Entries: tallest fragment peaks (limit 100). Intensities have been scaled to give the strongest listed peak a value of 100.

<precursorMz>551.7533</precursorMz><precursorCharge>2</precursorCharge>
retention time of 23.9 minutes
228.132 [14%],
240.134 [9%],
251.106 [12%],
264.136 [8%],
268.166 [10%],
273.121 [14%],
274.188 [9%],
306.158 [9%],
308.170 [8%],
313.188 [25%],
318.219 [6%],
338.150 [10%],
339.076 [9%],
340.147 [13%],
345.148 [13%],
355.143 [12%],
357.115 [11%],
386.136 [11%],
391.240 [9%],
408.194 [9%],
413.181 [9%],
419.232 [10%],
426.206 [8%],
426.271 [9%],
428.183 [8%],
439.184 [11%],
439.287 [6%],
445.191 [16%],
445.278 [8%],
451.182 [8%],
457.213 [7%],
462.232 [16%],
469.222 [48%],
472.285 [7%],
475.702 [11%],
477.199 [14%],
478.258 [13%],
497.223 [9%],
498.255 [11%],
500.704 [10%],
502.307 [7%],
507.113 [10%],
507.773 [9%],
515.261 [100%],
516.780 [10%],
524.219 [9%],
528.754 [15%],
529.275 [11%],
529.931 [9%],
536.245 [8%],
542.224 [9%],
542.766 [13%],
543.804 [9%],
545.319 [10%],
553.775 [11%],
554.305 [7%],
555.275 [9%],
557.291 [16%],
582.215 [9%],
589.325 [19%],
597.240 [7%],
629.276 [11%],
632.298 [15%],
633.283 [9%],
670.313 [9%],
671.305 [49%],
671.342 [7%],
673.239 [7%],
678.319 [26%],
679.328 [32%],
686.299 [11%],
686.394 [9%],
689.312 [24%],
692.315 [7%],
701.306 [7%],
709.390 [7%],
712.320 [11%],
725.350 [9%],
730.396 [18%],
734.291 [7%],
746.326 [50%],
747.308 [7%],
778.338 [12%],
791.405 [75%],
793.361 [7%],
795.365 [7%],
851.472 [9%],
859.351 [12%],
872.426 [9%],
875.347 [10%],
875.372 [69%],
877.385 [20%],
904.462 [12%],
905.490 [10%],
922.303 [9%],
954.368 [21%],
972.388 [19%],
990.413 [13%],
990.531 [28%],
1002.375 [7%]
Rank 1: LNEGGYYMR (prob. 99%)
Mods: none
Precursor error: +0.7 ppm
Protein: Penicillin-binding protein 1A (pbpY, A0A0H3C958)
Position in protein: 290-298
Neutral mass: 1101.492 Da
Labelled peaks:
b2	228.132
y2	306.158
b3-NH3	340.147
y3	469.222
y4	632.298
y5	689.312
y6	746.326
y7	875.372
y8-NH3	972.388

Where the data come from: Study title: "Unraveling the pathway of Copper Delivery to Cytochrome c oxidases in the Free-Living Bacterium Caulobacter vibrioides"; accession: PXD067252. The sample analysed here came from Caulobacter vibrioides NA1000. Conditions of this sample: strain: NA1000; material: whole cells. Digestion protease: trypsin. MS/MS acquired on timsTOF Pro.